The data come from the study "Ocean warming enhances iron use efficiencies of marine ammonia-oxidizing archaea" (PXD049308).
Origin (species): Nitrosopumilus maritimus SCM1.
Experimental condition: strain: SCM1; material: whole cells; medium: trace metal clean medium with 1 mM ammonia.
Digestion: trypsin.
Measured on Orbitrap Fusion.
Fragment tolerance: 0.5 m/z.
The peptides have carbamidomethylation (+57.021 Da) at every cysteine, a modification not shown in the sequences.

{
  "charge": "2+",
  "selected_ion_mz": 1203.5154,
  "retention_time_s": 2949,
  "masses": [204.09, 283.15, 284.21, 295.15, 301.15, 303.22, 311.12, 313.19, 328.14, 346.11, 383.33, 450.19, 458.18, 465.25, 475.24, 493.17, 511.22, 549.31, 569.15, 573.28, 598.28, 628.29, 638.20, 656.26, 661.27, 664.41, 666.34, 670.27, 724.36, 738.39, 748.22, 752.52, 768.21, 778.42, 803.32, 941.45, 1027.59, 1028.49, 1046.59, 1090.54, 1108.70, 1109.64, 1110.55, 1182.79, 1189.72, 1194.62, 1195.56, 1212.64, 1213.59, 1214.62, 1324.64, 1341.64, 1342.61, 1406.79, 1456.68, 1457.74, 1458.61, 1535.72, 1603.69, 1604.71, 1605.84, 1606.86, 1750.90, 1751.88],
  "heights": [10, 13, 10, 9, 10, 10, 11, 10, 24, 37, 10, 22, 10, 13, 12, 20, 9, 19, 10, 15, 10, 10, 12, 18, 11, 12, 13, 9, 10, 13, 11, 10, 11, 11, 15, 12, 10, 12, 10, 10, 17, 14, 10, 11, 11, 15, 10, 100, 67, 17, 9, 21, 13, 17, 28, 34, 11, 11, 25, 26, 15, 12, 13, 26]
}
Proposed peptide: DTEFYFFDEPSSYNDVFQR
ID confidence: almost certain
PTMs: none
Matched intensity: 54%
Cleavages seen: 14 of 18
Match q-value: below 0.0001
From protein: ABC transporter related (Nmar_0295, A9A407)
Protein's organism: Nitrosopumilus maritimus
Precursor neutral mass: 2405.016 Da
Order taken from the database: D1-E3, P10-S11, Q18-R19
Fragment assignments:
303.22 → y2
450.19 → y3
549.31 → y4
664.41 → y5
778.42 → y6
941.45 → y7
1028.49 → y8
1212.64 → y10
1341.64 → y11
1456.68 → y12
1603.69 → y13
1750.90 → y14
346.11 → b3
493.17 → b4
656.26 → b5
803.32 → b6
328.14 → b3-H2O
475.24 → b4-H2O
638.20 → b5-H2O
465.25 → a4
628.29 → a5
1194.62 → precursor-H2O++
1213.59 → y10 iso1
1342.61 → y11 iso1
1604.71 → y13 iso1